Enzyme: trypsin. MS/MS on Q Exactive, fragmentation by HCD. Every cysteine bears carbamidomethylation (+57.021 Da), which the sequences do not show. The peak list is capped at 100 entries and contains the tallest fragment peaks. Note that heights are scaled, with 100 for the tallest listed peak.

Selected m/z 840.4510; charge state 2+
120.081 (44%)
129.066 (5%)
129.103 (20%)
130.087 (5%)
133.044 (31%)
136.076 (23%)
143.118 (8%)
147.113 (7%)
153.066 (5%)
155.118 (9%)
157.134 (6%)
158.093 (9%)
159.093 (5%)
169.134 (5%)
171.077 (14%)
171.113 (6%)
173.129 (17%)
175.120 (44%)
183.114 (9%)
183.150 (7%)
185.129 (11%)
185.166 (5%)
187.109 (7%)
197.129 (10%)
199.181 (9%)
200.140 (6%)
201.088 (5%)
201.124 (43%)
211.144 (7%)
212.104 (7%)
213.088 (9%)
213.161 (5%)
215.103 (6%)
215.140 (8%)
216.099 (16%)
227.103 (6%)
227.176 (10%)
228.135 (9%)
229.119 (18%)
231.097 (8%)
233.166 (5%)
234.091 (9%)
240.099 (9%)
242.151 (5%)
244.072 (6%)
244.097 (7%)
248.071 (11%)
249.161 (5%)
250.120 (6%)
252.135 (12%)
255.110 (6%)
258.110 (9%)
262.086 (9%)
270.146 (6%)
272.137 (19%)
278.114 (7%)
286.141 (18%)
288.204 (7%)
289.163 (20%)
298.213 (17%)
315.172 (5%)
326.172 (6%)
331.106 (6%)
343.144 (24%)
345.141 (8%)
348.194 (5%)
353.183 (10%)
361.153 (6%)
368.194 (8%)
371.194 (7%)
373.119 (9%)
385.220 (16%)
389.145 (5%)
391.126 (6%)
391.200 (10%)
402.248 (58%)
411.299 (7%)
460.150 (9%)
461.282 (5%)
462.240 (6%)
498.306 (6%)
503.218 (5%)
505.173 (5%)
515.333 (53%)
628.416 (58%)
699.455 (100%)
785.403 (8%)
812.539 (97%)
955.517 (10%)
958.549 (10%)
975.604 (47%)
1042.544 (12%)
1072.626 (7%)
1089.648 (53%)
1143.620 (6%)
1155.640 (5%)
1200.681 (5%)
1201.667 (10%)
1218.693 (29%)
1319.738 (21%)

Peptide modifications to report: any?
No.

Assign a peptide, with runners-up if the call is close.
{"LSCTENYLALILNR": "99%"}

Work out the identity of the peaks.
mz,ion
133.04,Imm-C(cam)
136.08,Imm-Y
157.13,internal LA-28
158.09,y1-17
173.13,a2
175.12,y1
183.11,b2-18
185.13,internal LA
199.18,internal LI-28
200.14,internal LN-28
201.12,b2
213.09,internal TE-18
227.18,internal LI
228.14,internal LN
231.10,internal TE
234.09,internal CT-28
248.07,internal SC
250.12,internal NY-28
262.09,internal CT
272.14,y2-17
278.11,internal NY
289.16,y2
298.21,internal LAL
343.14,b3-18
345.14,internal TEN
348.19,internal YLA
361.15,b3
385.22,y3-17
391.20,internal NYL
402.25,y3
411.30,internal LALI
461.28,internal YLAL
462.24,internal NYLA
498.31,y4-17
505.17,internal CTEN
515.33,y4
628.42,y5
699.46,y6
812.54,y7
975.60,y8
1072.63,y9-17
1089.65,y9
1200.68,y10-18
1201.67,y10-17
1218.69,y10
1319.74,y11

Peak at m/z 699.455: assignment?
The ion y6 accounts for m/z 699.455: the last 6 residues (ALILNR), charge 1+.

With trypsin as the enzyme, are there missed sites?
No missed cleavages.